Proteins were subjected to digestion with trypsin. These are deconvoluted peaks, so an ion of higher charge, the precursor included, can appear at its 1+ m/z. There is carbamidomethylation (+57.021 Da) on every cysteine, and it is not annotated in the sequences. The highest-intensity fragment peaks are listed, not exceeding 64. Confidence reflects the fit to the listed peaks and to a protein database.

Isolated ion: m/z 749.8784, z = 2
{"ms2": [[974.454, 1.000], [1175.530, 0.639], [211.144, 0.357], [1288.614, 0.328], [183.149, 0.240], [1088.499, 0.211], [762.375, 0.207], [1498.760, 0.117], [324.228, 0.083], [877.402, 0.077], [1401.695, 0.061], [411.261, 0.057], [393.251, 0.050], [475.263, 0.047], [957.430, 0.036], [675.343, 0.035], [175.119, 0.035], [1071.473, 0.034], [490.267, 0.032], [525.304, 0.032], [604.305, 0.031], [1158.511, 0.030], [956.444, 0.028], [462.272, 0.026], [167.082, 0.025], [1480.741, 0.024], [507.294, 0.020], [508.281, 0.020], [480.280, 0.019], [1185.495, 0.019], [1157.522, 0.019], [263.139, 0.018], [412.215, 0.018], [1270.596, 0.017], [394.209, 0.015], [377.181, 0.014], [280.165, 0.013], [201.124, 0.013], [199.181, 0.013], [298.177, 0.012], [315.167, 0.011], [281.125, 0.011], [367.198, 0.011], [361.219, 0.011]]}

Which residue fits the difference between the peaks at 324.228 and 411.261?
For a gap of 87.033, the match is serine (S), with residue mass 87.032.

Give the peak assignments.
175.119 y1+
183.149 a2+
201.124 internal IS
211.144 b2+
315.167 internal ISN
324.228 b3+
361.219 y3+
393.251 b4-H2O+
411.261 b4+
475.263 y4+
507.294 b5-H2O+
508.281 b5-NH3+
525.304 b5+
604.305 y5+
675.343 y6+
762.375 y7+
877.402 y8+
956.444 y9-H2O+
957.430 y9-NH3+
974.454 y9+
1071.473 y10-NH3+
1088.499 y10+
1157.522 y11-H2O+
1158.511 y11-NH3+
1175.530 y11+
1270.596 y12-H2O+
1288.614 y12+
1401.695 y13+
1498.760 precursor+

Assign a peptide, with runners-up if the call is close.
PLISNPDSAENSVR
Conf.: high
Lower-ranked matches: none found

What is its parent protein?
Nuclear pore complex protein Nup98-Nup96 (LOC113508908, A0A7E5X573, Trichoplusia ni), residues 770 to 783.

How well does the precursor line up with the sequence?
Error in ppm: -0.1 (calculated m/z 749.8784).